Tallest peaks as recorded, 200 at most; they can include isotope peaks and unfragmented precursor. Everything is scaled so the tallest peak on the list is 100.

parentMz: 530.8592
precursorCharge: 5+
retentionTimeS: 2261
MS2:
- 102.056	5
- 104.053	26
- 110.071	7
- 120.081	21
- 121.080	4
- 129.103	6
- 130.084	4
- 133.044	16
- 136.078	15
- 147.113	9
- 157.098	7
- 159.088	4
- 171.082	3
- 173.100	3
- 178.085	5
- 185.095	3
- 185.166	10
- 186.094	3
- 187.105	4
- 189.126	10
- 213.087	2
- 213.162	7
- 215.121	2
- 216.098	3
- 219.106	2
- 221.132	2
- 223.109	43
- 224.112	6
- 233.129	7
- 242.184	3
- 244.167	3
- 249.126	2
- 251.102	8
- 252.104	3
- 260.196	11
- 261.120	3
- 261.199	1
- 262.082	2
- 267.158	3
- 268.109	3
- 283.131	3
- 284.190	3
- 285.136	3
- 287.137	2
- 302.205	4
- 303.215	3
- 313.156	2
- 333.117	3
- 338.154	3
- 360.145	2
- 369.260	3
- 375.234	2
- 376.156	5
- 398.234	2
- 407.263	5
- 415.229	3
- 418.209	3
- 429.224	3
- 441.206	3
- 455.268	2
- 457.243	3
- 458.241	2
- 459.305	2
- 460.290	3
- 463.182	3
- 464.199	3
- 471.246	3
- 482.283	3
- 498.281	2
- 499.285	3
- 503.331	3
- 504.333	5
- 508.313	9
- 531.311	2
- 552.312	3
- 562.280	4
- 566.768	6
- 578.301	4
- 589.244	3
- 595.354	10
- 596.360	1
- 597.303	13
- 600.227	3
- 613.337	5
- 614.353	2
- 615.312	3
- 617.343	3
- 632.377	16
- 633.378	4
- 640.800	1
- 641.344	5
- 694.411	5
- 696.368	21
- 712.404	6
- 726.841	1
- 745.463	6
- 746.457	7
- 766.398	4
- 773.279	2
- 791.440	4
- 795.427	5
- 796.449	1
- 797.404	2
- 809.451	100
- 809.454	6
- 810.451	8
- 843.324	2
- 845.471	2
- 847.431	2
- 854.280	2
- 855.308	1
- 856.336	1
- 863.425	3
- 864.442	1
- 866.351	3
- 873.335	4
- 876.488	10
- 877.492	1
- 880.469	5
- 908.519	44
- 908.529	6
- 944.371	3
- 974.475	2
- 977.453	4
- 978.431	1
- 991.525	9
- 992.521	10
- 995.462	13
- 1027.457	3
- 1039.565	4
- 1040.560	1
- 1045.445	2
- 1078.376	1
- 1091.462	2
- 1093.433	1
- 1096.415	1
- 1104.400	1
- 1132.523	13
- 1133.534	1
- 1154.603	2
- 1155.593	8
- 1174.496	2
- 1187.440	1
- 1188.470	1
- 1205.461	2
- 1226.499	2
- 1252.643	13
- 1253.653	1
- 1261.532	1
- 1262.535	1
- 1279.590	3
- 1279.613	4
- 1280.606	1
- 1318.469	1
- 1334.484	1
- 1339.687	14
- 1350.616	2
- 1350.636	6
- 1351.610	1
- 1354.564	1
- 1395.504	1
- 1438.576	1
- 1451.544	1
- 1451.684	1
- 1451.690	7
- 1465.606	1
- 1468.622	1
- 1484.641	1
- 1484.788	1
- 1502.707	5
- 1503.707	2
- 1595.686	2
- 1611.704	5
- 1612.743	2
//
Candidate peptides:
1. LVRPEVDVMC(cam)TAFHDNEETFLK 0.99
PTMs: carbamidomethylation on C10 | Monoisotopic mass: 2649.2567 Da | Share of listed intensity explained: 43% | From protein: Albumin (ALB, P02768) | Taxon: Homo sapiens | Observed mass: 2649.260 Da | Order not fixed by the main ion series: L1-V2, P4-E5, D15-N16
Peak labels: 809.451: b7, 908.519: b8, 104.053: Imm-M, 120.081: Imm-F, 133.044: Imm-C(cam), 1132.523: y9, 995.462: y8, 260.196: y2, 185.166: a2, 595.354: b5, 147.113: y1, 508.313: y4, 810.451: b7 isotope, 213.162: b2, 110.071: Imm-H, 1451.690: y12, 566.768: y9++, 1350.636: y11, 129.103: y1-H2O, 694.411: b6, 1611.704: y13, 102.056: Imm-E, 407.263: y3, 130.084: y1-NH3, 766.398: y6, 1039.565: b9, 791.440: b7-H2O, 977.453: y8-H2O, 285.136: internal FH, 369.260: b3, 863.425: y7-NH3, 242.184: y2-H2O, 1279.590: y10, 261.199: y2 isotope, 1133.534: y9 isotope, 978.431: y8-NH3, 1040.560: b9 isotope, 596.360: b5 isotope

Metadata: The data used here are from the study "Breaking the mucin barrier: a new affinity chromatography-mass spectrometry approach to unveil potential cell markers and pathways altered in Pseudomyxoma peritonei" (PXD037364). Species listed for the study: Homo sapiens and Trypanosoma cruzi cruzi. Proteolytic enzyme: trypsin. Acquisition was done on TripleTOF 6600.